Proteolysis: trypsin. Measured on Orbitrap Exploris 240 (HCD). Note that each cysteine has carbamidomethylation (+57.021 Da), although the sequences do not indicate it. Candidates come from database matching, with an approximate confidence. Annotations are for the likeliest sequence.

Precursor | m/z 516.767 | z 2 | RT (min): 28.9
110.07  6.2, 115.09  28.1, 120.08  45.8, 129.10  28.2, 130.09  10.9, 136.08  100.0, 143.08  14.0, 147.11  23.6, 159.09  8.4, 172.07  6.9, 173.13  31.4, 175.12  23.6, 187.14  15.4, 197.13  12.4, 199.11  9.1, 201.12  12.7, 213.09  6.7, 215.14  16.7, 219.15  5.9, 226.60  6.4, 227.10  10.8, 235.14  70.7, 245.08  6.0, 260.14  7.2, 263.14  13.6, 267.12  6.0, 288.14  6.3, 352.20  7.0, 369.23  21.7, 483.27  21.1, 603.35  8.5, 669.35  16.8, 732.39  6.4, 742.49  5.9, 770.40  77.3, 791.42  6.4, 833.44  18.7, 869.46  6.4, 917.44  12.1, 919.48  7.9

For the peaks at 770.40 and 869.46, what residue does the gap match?
Observed 99.06, residue mass 99.07, matched to valine (V).

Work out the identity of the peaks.
136.08 imm(Y)
159.09 imm(W)
173.13 internal-VT-CO
175.12 y1
201.12 internal-VT
235.14 a2
260.14 internal-TW-CO
263.14 b2
288.14 internal-TW
352.20 y3-NH3
369.23 y3
483.27 y4
669.35 y5
770.40 y6
869.46 y7

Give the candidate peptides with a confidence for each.
YVTWNPPR - 0.99

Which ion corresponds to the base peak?
Ion imm(Y) is the peak at m/z 136.08: the immonium ion of tyrosine.

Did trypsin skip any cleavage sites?
No missed sites.